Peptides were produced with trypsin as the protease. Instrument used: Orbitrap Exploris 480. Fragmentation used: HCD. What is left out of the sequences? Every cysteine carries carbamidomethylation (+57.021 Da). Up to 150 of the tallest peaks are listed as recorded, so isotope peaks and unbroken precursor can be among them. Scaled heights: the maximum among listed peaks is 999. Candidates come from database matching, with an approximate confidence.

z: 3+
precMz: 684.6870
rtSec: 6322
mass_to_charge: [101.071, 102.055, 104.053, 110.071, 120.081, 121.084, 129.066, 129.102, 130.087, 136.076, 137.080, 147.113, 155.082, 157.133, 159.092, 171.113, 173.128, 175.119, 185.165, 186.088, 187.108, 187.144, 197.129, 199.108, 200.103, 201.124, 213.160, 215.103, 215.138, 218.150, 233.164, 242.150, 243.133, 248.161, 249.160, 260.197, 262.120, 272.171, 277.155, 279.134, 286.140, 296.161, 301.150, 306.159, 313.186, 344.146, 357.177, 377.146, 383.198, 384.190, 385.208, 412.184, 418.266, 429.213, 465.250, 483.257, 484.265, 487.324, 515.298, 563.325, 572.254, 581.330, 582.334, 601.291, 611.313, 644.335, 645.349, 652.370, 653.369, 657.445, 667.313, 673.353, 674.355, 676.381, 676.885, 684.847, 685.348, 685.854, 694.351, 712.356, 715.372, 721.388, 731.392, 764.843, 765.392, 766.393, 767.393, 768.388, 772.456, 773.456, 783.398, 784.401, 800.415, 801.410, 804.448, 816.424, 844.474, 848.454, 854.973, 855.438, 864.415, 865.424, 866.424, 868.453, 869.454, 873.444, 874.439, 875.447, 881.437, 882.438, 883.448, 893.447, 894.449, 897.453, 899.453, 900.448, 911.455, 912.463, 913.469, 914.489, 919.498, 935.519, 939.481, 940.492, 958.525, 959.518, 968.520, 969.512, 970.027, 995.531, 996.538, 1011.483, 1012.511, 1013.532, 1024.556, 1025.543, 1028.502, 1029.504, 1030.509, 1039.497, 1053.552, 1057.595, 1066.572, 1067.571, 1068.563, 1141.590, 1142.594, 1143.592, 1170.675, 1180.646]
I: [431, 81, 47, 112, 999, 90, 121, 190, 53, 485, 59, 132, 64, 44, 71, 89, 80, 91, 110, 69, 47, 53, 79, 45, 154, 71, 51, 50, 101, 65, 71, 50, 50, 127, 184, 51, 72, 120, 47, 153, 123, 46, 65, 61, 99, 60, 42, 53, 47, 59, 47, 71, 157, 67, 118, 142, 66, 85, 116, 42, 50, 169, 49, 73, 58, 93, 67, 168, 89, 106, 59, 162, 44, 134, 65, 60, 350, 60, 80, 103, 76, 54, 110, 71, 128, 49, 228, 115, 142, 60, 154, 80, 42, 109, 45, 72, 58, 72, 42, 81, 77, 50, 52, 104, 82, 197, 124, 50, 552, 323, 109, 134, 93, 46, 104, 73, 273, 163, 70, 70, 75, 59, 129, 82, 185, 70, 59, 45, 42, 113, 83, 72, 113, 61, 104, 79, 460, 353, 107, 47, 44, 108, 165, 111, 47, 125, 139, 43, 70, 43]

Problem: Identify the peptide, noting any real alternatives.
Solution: GAGPTVQTAQIFNDAYGLTK (firm)

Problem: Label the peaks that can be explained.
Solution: 101.07 a2 | 120.08 imm F | 121.08 imm F 13C | 129.07 b2 | 129.10 y1-H2O | 130.09 y1-NH3 | 136.08 imm Y | 137.08 imm Y 13C | 147.11 y1 | 155.08 GP internal | 171.11 GL internal | 186.09 b3 | 187.14 LT-CO internal | 197.13 LT-H2O internal | 199.11 PT internal | 201.12 y4-NH3++ | 215.14 LT internal | 242.15 QI internal | 248.16 y2 | 262.12 FN internal | 301.15 QTA internal | 377.15 FND internal | 384.19 b5 | 418.27 y4 | 429.21 QTAQ internal | 465.25 b6-H2O | 483.26 b6 | 563.33 y5-H2O | 581.33 y5 | 582.33 y5 13C | 611.31 b7 | 652.37 y6 | 653.37 y6 13C | 694.35 b8-H2O | 712.36 b8 | 765.39 b9-H2O | 766.39 b9-H2O 13C | 767.39 y7 | 783.40 b9 | 784.40 b9 13C | 864.42 y8-NH3 | 865.42 y8-NH3 13C | 866.42 y8-NH3 13C2 | 881.44 y8 | 882.44 y8 13C | 883.45 y8 13C2 | 893.45 b10-H2O | 894.45 b10-H2O 13C | 911.46 b10 | 912.46 b10 13C | 913.47 b10 13C2 | 1011.48 y9-NH3 | 1024.56 b11 | 1028.50 y9 | 1029.50 y9 13C | 1030.51 y9 13C2 | 1141.59 y10 | 1142.59 y10 13C | 1143.59 y10 13C2
Probable co-eluting peptide: AQIHILDGFAIGTAESGVPR [z=3] - 175.12 y1 | 200.10 b2 | 272.17 y2 | 313.19 b3 | 644.34 y6 | 715.37 y7 | 816.42 y8 | 873.44 y9 | 995.53 b9 | 1066.57 b10